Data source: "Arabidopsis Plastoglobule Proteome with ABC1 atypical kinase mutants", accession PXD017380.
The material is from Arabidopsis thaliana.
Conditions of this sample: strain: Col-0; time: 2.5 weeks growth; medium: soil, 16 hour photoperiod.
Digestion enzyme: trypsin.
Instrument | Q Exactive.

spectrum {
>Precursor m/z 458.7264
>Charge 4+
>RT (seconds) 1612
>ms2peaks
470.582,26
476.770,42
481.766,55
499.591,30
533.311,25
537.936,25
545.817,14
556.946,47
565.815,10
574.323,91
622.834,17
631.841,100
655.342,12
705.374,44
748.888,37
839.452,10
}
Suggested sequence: YGDSFDGKTASLC[Carbamidomethyl]VRR [near certain]
PTMs: carbamidomethylation on C13; Molecular formula: C77H122N24O26S; Calculated monoisotopic mass: 1830.8683 Da; Precursor error: +4.5 ppm; Matched intensity: 85%; Bonds covered: 8 of 15; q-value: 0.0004; Stretches of unproven order: T9-R16
Fragment ions:
y12+++: 470.582
y8++: 481.766
y13+++: 499.591
y14+++: 537.936
y9++: 545.817
y15+++: 556.946
y10-NH3++: 565.815
y10++: 574.323
y11-H2O++: 622.834
y11++: 631.841
y12++: 705.374
y13++: 748.888